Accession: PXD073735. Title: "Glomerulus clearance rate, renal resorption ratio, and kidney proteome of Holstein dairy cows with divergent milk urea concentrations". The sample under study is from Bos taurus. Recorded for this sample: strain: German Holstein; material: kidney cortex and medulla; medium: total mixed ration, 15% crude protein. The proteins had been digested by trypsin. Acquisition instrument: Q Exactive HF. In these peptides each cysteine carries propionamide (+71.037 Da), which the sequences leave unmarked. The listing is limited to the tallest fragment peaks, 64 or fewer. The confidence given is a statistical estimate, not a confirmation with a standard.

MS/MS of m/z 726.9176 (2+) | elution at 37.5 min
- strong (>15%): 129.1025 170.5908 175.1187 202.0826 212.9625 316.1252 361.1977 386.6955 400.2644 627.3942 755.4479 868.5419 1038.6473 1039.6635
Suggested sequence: NSNVGLIQLNRPK (confidence 99%)
Elemental formula: C62H109N21O19
Mass error: -0.1 ppm
Cleavages seen: 7 of 12
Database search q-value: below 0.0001
Precursor neutral mass: 1451.821 Da
Order not fixed by the main ion series: N1-S2, G5-L6, L9-N10, R11-K13
What each peak is:
129.10: y1-H2O
202.08: b2
316.13: b3
400.26: y3
627.39: y5
755.45: y6
868.54: y7
1038.65: y9